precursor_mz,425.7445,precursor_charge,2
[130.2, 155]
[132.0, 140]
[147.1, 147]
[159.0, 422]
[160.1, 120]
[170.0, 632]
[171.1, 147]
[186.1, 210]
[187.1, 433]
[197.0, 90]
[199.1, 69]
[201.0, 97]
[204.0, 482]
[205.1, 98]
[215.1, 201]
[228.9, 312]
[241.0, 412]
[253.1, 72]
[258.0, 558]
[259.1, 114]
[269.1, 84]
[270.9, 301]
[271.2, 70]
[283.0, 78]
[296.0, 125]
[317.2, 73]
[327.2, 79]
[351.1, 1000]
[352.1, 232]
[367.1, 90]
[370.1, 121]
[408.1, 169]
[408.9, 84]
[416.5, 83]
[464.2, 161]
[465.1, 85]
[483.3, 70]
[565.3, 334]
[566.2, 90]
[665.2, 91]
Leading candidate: WVTIFGK, probability 99%
Modified residues: none | Bonds covered: 5 of 6 | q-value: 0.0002 | Protein match: Citramalate synthase (Tery_0286, Q119Q8) | Position in protein: 99-105 | Protein's organism: Trichodesmium erythraeum | Observed mass: 849.474 Da | Stretches of unproven order: W1-V2
Peak annotations: 147.1 = y1; 204.0 = y2; 351.1 = y3; 464.2 = y4; 565.3 = y5; 283.0 = y5^2; 186.1 = y2-H2O; 187.1 = y2-NH3; 258.0 = a2; 352.1 = y3 iso1; 566.2 = y5 iso1

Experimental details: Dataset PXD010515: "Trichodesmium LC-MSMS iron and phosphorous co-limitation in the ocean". This one is from Trichodesmium erythraeum IMS101. Experimental condition: strain: IMS101. Proteins were cut into peptides with trypsin. Data acquired on Orbitrap Fusion. Fragment m/z values are accurate only to about 0.5.